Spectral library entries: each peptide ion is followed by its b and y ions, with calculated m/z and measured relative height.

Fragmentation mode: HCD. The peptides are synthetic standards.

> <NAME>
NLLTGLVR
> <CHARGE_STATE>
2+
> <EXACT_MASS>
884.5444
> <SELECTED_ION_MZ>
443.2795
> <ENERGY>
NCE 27
m/z,Int.,label
175.119,0.040,y1
228.134,0.330,b2
274.187,0.020,y2
341.218,0.170,b3
387.271,0.010,y3
442.266,0.020,b4
444.293,0.200,y4
545.341,0.730,y5
658.425,1.000,y6
771.509,0.020,y7

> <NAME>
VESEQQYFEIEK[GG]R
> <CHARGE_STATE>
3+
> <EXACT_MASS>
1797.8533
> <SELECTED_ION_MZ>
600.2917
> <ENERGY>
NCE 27
m/z,Int.,label
175.119,0.150,y1
209.132,0.020,y2(2+)
229.118,0.690,b2
273.653,0.010,y3(2+)
316.150,0.060,b3
330.195,0.110,y4(2+)
394.717,0.030,y5(2+)
417.257,0.320,y2
445.193,0.060,b4
468.251,0.130,y6(2+)
546.299,0.780,y3
549.783,0.070,y7(2+)
573.251,0.110,b5
613.812,0.040,y8(2+)
659.383,0.920,y4
677.841,0.140,y9(2+)
701.310,0.390,b6
742.362,0.050,y10(2+)
785.878,0.610,y11(2+)
788.426,1.000,y5
850.400,0.180,y12(2+)
864.373,0.240,b7
935.495,0.870,y6
1011.442,0.040,b8
1098.558,0.390,y7
1140.484,0.060,b9
1226.616,0.150,y8
1354.675,0.020,y9

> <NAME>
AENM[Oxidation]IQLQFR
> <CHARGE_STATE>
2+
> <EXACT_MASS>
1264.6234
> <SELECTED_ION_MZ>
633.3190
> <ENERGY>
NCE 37
m/z,Int.,label
175.119,0.260,y1
201.087,0.300,b2
315.130,0.330,b3
322.187,0.310,y2
450.246,0.360,y3
462.165,0.190,b4
476.258,0.020,y7(2+)
563.330,0.660,y4
691.389,1.000,y5
804.473,0.660,y6
951.508,0.050,y7
1065.551,0.040,y8

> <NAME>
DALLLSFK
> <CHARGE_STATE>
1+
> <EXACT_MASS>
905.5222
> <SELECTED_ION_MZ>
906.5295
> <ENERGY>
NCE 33
m/z,Int.,label
147.113,0.250,y1
187.071,0.110,b2
294.181,0.260,y2
300.155,1.000,b3
381.213,0.740,y3
413.239,0.760,b4
494.297,0.570,y4
526.324,0.230,b5
607.381,0.290,y5
613.356,0.130,b6
720.465,0.070,y6
791.503,0.150,y7

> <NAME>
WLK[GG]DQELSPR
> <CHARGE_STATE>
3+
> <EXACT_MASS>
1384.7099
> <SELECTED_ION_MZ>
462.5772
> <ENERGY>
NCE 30
m/z,Int.,label
175.119,0.210,y1
180.106,0.020,y3(2+)
272.172,0.500,y2
300.171,0.090,b2
329.171,0.080,b4(2+)
359.204,0.980,y3
472.288,1.000,y4
542.309,0.070,b3
543.781,0.070,y8(2+)
600.323,0.050,y9(2+)
601.330,0.360,y5
657.336,0.070,b4
729.389,0.080,y6
785.394,0.080,b5
844.416,0.070,y7
914.437,0.150,b6

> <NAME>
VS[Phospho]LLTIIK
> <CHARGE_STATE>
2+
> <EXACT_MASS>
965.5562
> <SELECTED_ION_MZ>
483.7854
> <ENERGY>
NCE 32
m/z,Int.,label
147.113,0.860,y1
260.197,0.720,y2
267.074,0.170,b2
373.281,0.340,y3
474.329,1.000,y4
587.413,0.970,y5
700.497,0.520,y6
867.495,0.310,y7

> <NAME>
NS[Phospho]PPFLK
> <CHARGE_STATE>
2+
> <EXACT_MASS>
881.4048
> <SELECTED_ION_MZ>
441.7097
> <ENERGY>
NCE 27
m/z,Int.,label
147.113,0.550,y1
252.663,0.020,y4(2+)
260.197,0.170,y2
282.049,0.310,b2
301.189,0.180,y5(2+)
407.265,0.120,y3
504.318,0.940,y4
601.371,1.000,y5
768.369,0.070,y6

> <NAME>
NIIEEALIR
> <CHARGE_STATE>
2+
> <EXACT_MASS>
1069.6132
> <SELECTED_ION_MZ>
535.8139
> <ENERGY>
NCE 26
m/z,Int.,label
175.119,0.050,y1
228.134,0.350,b2
288.203,0.020,y2
341.218,0.090,b3
401.287,0.030,y3
422.250,0.040,y7(2+)
470.261,0.020,b4
472.324,0.050,y4
601.367,0.100,y5
670.341,0.020,b6
730.409,0.420,y6
843.493,1.000,y7